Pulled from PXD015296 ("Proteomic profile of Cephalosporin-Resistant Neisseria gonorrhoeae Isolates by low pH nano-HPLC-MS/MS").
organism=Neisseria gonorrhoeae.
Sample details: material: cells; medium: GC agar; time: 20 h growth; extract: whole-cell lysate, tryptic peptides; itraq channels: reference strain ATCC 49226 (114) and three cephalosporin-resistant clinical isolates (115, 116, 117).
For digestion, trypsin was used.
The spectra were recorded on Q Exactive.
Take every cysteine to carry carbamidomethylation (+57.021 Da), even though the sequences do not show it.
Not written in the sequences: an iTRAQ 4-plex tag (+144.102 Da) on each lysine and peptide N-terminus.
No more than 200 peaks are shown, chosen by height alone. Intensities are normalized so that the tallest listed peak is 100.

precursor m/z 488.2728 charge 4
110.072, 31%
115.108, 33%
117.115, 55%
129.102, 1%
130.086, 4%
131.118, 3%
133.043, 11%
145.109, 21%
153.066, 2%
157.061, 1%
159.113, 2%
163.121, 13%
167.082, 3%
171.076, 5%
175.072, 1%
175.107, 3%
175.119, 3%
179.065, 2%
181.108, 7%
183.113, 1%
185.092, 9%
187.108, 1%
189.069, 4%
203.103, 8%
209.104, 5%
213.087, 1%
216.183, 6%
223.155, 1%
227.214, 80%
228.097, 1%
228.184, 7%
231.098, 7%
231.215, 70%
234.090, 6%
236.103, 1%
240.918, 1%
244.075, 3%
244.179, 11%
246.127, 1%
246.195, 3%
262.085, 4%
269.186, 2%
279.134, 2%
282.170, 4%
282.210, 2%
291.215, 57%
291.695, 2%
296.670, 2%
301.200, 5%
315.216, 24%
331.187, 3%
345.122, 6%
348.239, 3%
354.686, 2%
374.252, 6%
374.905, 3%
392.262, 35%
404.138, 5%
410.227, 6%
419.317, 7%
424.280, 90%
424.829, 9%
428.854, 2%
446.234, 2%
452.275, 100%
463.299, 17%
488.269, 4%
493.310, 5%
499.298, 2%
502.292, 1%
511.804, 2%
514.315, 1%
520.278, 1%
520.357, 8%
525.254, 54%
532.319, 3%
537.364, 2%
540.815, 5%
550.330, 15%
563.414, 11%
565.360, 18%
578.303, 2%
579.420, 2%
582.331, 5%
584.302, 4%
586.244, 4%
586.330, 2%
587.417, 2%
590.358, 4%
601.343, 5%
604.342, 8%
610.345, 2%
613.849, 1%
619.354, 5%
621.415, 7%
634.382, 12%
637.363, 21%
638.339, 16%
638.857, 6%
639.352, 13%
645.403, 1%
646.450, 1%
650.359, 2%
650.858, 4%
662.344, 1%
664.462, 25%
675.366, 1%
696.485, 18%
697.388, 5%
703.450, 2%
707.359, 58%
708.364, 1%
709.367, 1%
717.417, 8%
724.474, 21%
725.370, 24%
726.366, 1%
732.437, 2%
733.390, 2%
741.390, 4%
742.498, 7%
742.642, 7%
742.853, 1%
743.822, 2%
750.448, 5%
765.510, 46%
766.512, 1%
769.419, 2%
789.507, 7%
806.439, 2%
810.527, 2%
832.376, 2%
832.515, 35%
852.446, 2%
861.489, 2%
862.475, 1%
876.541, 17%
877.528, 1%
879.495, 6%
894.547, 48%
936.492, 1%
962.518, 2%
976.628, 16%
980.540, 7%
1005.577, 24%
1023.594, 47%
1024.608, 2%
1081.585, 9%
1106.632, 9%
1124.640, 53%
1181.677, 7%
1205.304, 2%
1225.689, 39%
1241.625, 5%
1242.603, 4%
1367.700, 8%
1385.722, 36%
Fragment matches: 291.215 y1, 392.262 y2, 493.310 y3, 852.446 y6, 587.417 b3, 724.474 b4, 499.298 b6 2+, 520.278 b11 3+, 374.252 y2-H2O, 604.342 y4-H2O, 733.390 y5-H2O, 980.540 b6-NH3, 540.815 b7-H2O 2+, 1181.677 b8-H2O, 110.072 immonium H, 133.043 immonium C(cam), 145.109 cleaved tag, 115.108 reporter ion, 117.115 reporter ion
Interpretation: KVAHICTTEETTK, 85% or VKAHICTTEETTK, 5%
Elemental formula: C75[13C]9H144N21[15N]3O26S; Precursor error: +0.2 ppm; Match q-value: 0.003; Neutral mass: 1949.062 Da; Stretches of unproven order: K1-A3, I5-C6, T8-E10